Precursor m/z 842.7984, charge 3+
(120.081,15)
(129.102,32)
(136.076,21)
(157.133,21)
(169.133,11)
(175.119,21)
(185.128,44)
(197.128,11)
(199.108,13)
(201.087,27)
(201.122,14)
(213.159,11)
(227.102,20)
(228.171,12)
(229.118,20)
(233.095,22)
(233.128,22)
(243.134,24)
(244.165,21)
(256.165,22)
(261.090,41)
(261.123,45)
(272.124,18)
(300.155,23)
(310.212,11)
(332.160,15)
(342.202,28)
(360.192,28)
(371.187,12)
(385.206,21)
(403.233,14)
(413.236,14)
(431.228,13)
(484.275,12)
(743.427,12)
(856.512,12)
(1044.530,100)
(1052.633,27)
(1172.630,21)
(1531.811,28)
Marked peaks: 175.119 -> y1 | 403.233 -> y3 | 1044.530 -> y10 | 1172.630 -> y11 | 1531.811 -> y14 | 185.128 -> b2 | 256.165 -> b3 | 385.206 -> b4 | 484.275 -> b5 | 157.133 -> a2 | 228.171 -> a3 | 272.124 -> internal-AAE | 300.155 -> internal-AEV | 332.160 -> internal-APY | 342.202 -> internal-EVL | 360.192 -> internal-PYV | 431.228 -> internal-VAPY | 136.076 -> Imm-Y
Best hit: LAAEVLEVVAPYVKPGVSTAELDR (confidence 0.90)
Mods: none
Elemental formula: C114H188N28O36
Theoretical neutral mass: 2525.3741 Da
Precursor mass error: -0.3 ppm
Bonds covered: 9 of 23
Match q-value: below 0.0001
Species: Proteus mirabilis

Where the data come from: Organisms in this study: Candida albicans and Proteus mirabilis HI4320. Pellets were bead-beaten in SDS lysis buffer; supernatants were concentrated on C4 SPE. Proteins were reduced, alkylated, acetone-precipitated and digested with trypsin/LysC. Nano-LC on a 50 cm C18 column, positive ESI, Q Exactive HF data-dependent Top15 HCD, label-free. Digestion: trypsin. Recorded on Q Exactive HF.